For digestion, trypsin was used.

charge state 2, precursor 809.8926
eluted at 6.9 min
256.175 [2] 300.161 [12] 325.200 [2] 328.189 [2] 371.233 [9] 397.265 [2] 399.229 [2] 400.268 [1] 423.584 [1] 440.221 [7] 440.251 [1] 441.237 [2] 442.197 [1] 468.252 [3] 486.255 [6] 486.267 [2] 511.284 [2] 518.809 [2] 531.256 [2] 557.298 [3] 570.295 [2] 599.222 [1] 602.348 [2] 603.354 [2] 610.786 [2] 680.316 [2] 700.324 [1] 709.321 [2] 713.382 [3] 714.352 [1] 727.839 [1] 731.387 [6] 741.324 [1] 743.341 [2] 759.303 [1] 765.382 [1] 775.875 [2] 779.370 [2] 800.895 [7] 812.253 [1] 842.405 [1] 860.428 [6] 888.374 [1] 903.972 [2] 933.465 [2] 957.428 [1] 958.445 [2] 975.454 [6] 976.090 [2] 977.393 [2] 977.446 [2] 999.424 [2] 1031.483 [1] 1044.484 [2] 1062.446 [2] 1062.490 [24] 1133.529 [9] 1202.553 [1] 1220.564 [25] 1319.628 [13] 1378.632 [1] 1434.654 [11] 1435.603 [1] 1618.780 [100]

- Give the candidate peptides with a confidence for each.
  ALDVSASDEEMARPK
Certainty: 99%
Not ruled out: none found

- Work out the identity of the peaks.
  300.161 -> b(3) | 325.200 -> int. ARP | 328.189 -> int. LDV | 399.229 -> b(4) | 400.268 -> y(3) | 468.252 -> b(5)-H2O | 486.255 -> b(5) | 557.298 -> b(6) | 602.348 -> y(5) | 610.786 -> y(11)^2 | 709.321 -> y(13)-NH3^2 | 713.382 -> y(6)-H2O | 714.352 -> y(6)-NH3 | 727.839 -> b(14)-H2O^2 | 731.387 -> y(6) | 765.382 -> y(14)-H2O^2 | 800.895 -> parent-H2O^2 | 842.405 -> y(7)-H2O | 860.428 -> y(7) | 958.445 -> y(8)-NH3 | 975.454 -> y(8) | 999.424 -> b(10)-H2O | 1044.484 -> y(9)-H2O | 1062.490 -> y(9) | 1133.529 -> y(10) | 1202.553 -> y(11)-H2O | 1220.564 -> y(11) | 1319.628 -> y(12) | 1434.654 -> y(13) | 1618.780 -> parent